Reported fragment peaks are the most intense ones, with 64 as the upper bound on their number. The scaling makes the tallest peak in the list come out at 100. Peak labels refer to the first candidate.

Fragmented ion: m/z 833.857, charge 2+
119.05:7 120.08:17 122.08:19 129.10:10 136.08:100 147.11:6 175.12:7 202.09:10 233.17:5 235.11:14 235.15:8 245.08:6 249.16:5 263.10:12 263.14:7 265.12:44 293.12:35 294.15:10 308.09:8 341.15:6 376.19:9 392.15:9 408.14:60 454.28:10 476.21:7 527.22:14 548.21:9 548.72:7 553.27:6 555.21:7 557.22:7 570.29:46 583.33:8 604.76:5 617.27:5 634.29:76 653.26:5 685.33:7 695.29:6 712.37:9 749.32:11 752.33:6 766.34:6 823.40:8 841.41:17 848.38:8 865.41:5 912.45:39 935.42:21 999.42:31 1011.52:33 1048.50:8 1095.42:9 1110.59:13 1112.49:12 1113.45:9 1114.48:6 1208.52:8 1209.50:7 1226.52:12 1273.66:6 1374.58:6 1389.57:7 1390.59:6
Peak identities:
147.11 → y1
294.15 → y2
634.29 → y5
749.32 → y6
999.42 → y8
1112.49 → y9
1374.58 → y11
752.33 → y12^2
293.12 → b2
408.14 → b3
555.21 → b4
129.10 → y1-H2O
570.29 → y5-CH4SO
617.27 → y5-NH3
848.38 → y7-CH4SO
935.42 → y8-CH4SO
1048.50 → y9-CH4SO
265.12 → a2
527.22 → a4
235.11 → int DF-CO
245.08 → int ED
263.10 → int DF
341.15 → int PNE
376.19 → int DFL
392.15 → int EDF
120.08 → Imm-F
136.08 → Imm-Y
Candidate: YEDFLSYDPNEM[Oxidation]K - 0.99
Chemical formula: C74H103N15O27S
Matched intensity: 63%
Bonds covered: 9 of 12
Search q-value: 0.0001
Precursor neutral mass: 1665.699 Da
Order taken from the database: S6-Y7, P9-E11
Likely co-fragmented peptide: EEGLHGNC[Carbamidomethyl]DTLYVVAEEEGHLK, charge 3, m/z 833.73; its peaks: y4 454.28, y5 583.33, y6 712.37, y7 841.41, y8 912.45, y9 1011.52, y10 1110.59, b11 1226.52, y11 1273.66

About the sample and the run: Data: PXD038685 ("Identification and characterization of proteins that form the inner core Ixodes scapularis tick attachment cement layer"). The study's record names Ixodes scapularis and Oryctolagus cuniculus. Conditions of this sample: extract: urea protein extract, trypsin digest. For digestion, trypsin was used. Recorded on Q Exactive HF.